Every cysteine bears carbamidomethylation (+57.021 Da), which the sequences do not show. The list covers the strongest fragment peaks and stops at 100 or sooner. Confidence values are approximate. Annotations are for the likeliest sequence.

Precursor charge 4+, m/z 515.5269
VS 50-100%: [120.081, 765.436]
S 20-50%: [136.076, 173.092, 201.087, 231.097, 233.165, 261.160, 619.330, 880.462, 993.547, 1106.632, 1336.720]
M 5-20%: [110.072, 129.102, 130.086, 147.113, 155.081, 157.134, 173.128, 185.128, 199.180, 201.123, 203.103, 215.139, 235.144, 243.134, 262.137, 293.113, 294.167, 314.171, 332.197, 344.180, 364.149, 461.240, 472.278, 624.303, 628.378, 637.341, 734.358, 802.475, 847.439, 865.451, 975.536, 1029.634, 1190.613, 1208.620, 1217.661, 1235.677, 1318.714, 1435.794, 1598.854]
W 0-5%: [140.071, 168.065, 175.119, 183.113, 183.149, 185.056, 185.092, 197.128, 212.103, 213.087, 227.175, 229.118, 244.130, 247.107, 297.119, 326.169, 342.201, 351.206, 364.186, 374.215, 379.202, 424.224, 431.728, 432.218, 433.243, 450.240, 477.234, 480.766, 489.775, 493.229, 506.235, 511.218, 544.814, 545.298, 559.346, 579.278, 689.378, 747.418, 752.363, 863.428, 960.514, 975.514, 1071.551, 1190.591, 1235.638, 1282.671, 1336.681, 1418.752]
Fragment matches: 147.113 y1, 262.137 y2, 472.278 y4, 628.378 y5, 765.436 y6, 880.462 y7, 993.547 y8, 1106.632 y9, 1235.677 y10, 1336.720 y11, 1435.794 y12, 1598.854 y13, 261.160 b2, 332.197 b3, 461.240 b4, 624.303 b5, 129.102 y1-H2O, 130.086 y1-NH3, 244.130 y2-H2O, 374.215 y6-H2O++, 431.728 y7-H2O++, 432.218 y7-NH3++, 975.536 y8-H2O, 544.814 y9-H2O++, 1217.661 y10-H2O, 1318.714 y11-H2O, 1418.752 y12-NH3, 233.165 a2, 433.243 a4, 157.134 internal LA-CO, 173.092 internal AE-CO, 173.128 internal VT-CO, 183.113 internal VT-H2O, 185.128 internal LA, 199.180 internal II-CO, 201.087 internal AE, 201.123 internal VT, 203.103 internal TE-CO, 213.087 internal TE-H2O, 215.139 internal EI-CO, 227.175 internal II, 229.118 internal ID, 231.097 internal TE, 243.134 internal EI, 293.113 internal EY, 294.167 internal HR, 314.171 internal LAE, 326.169 internal PID, 342.201 internal IID, 344.180 internal TEI, 364.149 internal AEY, 364.186 internal YVT, 477.234 internal LAEY, 493.229 internal EYVT, 110.072 Imm-H, 120.081 Imm-F, 136.076 Imm-Y
Shortlist:
#1 FLAEYVTEIIDHRPIDK | 99%
Mods: none
Chemical formula: C95H147N23O28
Calculated monoisotopic mass: 2058.0786 Da
Precursor error: -0.0 ppm
Share of listed intensity explained: 81%
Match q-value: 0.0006
Precursor neutral mass: 2058.078 Da

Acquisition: The study's record names Spodoptera frugiperda and Trichoplusia ni. Experimental condition: strain: Sf21; material: cells; extract: tryptic peptides, high pH reversed-phase prefractionated; method: MaxQuant Andromeda peak list, HCD FTMS. Proteolytic enzyme: trypsin. Note that fragments of known charge are reported as if singly charged.